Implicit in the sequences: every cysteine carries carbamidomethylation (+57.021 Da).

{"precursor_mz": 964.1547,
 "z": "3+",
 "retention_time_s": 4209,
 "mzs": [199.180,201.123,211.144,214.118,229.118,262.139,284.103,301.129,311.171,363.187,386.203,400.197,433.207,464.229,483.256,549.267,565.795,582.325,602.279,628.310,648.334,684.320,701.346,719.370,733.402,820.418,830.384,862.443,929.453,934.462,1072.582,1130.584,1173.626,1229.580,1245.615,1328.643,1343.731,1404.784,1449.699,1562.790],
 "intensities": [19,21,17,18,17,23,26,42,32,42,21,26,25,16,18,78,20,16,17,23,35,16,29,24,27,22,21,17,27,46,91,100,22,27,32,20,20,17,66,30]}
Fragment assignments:
1130.584 → y10
549.267 → y4
1449.699 → y13
934.462 → y8
363.187 → y3
301.129 → internal-WN
648.334 → y5
1245.615 → y11
311.171 → internal-PVN
1562.790 → y14
701.346 → b7
929.453 → b9
1229.580 → b11
400.197 → internal-VWN
433.207 → internal-LGFD
719.370 → y6
262.139 → y2
820.418 → y7
830.384 → b8
386.203 → internal-TANV
201.123 → b2
565.795 → y10++
1328.643 → b12
214.118 → internal-NV
483.256 → internal-PVNTA
602.279 → b6
229.118 → internal-VE
684.320 → b7-NH3
582.325 → internal-PVNTAV
Peptide: LSDTANVEVWNVLGFDPVNTAVWTDK
Est. probability: 0.99
Calculated mass: 2889.4185 Da | Share of listed intensity explained: 76% | Backbone bonds with an ion: 17 of 25 | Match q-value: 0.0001 | Neutral mass: 2889.442 Da

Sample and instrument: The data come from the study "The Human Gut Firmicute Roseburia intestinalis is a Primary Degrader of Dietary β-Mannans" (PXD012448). Organism(s): Roseburia intestinalis L1-82. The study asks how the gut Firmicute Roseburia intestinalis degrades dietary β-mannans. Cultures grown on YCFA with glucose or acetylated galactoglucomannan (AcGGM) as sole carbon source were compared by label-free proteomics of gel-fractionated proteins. Cleavage enzyme: trypsin. These are HCD spectra acquired on Q Exactive.